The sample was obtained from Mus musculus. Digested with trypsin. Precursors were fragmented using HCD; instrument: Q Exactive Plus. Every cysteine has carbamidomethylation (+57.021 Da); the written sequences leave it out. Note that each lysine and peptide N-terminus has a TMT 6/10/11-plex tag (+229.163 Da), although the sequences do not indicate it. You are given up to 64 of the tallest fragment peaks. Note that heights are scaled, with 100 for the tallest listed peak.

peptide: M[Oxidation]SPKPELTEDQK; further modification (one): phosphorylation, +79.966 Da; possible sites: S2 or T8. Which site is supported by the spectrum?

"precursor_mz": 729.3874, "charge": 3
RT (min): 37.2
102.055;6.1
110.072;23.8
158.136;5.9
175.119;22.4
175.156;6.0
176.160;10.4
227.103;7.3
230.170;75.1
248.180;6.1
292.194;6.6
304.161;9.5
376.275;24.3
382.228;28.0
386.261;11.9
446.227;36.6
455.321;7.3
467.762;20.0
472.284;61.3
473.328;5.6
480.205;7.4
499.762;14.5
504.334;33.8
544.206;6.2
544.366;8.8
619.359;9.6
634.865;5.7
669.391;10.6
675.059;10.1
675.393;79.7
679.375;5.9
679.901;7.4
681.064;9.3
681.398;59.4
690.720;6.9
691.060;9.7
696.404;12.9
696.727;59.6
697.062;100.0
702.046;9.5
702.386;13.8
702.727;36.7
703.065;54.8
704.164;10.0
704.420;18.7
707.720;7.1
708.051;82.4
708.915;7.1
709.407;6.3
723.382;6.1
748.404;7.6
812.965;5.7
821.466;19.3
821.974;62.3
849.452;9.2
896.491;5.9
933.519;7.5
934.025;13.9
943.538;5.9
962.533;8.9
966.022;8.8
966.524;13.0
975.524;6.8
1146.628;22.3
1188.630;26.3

Looking at b4^2+ at 499.762, y10^2+ at 821.974 and y8 at 1188.630, the match is with S2, not with T8. Localized to S2: M[Oxidation]S[Phospho]PKPELTEDQK.

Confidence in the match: 99%
Fragment ions: imm. E at 102.055; intact tag at 230.170; y1 at 376.275; b2-H3PO4 at 446.227; b2-CH4SO at 480.205; b4^2+ at 499.762; y2 at 504.334; b2 at 544.206; y3 at 619.359; precursor-H3PO4^3+ at 696.727; precursor-H3PO4^3+ M+1 at 697.062; precursor-CH4SO^3+ at 708.051; precursor-H2O^3+ at 723.382; y4 at 748.404; y10-H2O^2+ at 812.965; y10^2+ at 821.974; y5 at 849.452; y6 at 962.533; y8 at 1188.630